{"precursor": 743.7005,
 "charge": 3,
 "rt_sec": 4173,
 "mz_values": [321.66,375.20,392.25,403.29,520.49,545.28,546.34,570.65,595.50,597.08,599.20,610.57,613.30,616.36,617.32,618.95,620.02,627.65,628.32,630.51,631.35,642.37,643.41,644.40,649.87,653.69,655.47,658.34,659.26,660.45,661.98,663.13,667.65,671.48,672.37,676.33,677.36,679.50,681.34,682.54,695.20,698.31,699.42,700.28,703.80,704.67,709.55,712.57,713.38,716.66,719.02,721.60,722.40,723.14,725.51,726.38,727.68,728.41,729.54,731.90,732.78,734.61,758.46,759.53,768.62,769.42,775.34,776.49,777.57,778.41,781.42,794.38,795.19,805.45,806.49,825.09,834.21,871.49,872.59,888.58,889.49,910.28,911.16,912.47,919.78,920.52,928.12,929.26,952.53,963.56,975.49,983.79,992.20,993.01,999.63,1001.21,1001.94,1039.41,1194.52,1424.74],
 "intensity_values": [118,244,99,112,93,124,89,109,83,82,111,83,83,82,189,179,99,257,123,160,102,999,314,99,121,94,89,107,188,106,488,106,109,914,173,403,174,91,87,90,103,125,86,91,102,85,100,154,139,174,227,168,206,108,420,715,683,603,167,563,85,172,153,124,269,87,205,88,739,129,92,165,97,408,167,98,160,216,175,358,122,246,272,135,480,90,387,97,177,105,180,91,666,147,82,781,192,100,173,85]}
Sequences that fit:
1) DLYGNIVLSGGSTM(+15.99)FPSIADR (confident, 99%)
Mods: oxidation on M14; Mass error: +0.6 ppm; Share of listed intensity explained: 32%; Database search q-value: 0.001; Neutral mass: 2228.080 Da; Stretches of unproven order: D1-L2, G4-N5, G10-T13, P16-R21
Explained peaks:
  392.25 b3+
  545.28 b11++ or b5-H2O+
  658.34 y6+
  671.48 y13++
  676.33 b6+
  677.36 b6+ 13C
  727.68 y14++
  775.34 b7+
  776.49 b7+ 13C
  777.57 y15++
  805.45 y7+
  806.49 y7+ 13C
  834.21 y16++
  871.49 b8-NH3+
  888.58 b8+
  889.49 b8+ 13C
  919.78 y18++
  952.53 y8+
  975.49 b9+
  1001.21 y19++
  1424.74 b14+

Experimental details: Digestion enzyme: trypsin. Instrument = LTQ Orbitrap Velos; fragmentation = CID. Fragment masses are of low resolution, good to about 0.5 m/z.